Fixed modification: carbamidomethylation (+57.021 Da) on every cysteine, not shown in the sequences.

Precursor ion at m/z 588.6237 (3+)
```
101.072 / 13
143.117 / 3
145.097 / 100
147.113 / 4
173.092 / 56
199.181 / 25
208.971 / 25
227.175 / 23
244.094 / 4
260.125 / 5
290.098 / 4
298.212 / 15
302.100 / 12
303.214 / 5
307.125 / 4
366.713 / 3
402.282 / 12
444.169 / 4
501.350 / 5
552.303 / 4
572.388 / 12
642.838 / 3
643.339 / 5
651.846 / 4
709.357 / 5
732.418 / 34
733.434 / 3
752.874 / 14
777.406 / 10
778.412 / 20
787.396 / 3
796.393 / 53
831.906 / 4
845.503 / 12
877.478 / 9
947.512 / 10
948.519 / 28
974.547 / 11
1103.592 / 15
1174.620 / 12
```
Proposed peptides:
- TASSDQAEEICAVVRK	0.99
Monoisotopic mass: 1762.8520 Da
Error: -1.5 ppm
Bonds covered: 15 of 15
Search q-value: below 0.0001
Source protein: Triosephosphate isomerase (tpiA, A0A3S6QSM0)
Organism: Liquorilactobacillus hordei
Order not shown by the fragments: none
Peak identities: 147.113 y1 | 303.214 y2 | 402.282 y3 | 501.350 y4 | 572.388 y5 | 732.418 y6 | 366.713 y6^2 | 845.503 y7 | 974.547 y8 | 1103.592 y9 | 552.303 y9^2 | 1174.620 y10 | 651.846 y11^2 | 709.357 y12^2 | 752.874 y13^2 | 796.393 y14^2 | 831.906 y15^2 | 173.092 b2 | 260.125 b3 | 642.838 y11-H2O^2 | 643.339 y11-NH3^2 | 787.396 y14-H2O^2 | 444.169 b5-H2O | 145.097 a2 | 244.094 int(DQ) | 290.098 int(SSD) | 101.072 Imm-Q

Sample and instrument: Experimental condition: organism: Liquorilactobacillus hordei; strain: TMW 1.1822; material: whole culture cells; treatment: none (single culture); time: 10 hour; medium: water kefir medium. Enzymatic digestion was performed using trypsin. For these measurements the instrument was Q Exactive HF and fragmentation was done by HCD.